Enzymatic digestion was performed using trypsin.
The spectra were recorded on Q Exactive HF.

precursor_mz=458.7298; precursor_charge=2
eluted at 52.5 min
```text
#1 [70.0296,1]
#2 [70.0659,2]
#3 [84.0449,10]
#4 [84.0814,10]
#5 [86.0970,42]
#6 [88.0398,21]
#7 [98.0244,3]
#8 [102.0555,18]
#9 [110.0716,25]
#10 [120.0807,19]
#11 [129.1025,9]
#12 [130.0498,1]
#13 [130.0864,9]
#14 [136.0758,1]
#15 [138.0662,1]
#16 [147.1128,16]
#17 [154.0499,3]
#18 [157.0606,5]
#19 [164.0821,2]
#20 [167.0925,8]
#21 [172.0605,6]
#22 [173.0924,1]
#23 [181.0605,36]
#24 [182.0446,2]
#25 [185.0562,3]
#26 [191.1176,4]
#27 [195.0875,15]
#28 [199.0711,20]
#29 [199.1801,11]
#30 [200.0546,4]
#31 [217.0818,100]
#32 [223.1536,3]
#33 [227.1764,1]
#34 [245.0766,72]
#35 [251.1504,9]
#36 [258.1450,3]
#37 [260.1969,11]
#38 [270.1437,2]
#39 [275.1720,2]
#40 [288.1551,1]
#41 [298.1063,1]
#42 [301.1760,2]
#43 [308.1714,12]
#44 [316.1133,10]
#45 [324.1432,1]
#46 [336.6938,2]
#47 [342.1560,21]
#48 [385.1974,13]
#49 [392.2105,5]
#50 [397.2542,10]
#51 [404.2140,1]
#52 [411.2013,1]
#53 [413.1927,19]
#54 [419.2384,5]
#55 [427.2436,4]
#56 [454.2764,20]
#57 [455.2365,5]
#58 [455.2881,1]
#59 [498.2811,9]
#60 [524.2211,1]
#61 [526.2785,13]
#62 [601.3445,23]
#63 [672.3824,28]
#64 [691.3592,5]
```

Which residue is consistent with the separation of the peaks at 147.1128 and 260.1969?
The spacing comes out at 113.0841. That corresponds to leucine or isoleucine (L/I), residue mass 113.0841.

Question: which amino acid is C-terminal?
That is lysine (K).

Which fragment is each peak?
[(147.1128, "y1"), (260.1969, "y2"), (397.2542, "y3"), (454.2764, "y4"), (601.3445, "y5"), (301.1760, "y5++"), (672.3824, "y6"), (336.6938, "y6++"), (245.0766, "b2"), (316.1133, "b3"), (129.1025, "y1-H2O"), (130.0864, "y1-NH3"), (392.2105, "y7-H2O++"), (298.1063, "b3-H2O"), (88.0398, "a1"), (217.0818, "a2"), (167.0925, "int(GH-CO)"), (195.0875, "int(GH)"), (223.1536, "int(HL-CO)"), (251.1504, "int(HL)"), (308.1714, "int(GHL)"), (342.1560, "int(FGH)"), (413.1927, "int(AFGH)"), (455.2365, "int(FGHL)"), (84.0449, "imm(E-H2O)"), (84.0814, "imm(K-NH3)"), (86.0970, "imm(L/I)"), (102.0555, "imm(E)"), (110.0716, "imm(H)"), (120.0807, "imm(F)")]

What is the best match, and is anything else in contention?
DEAFGHLK
Est. probability: 0.99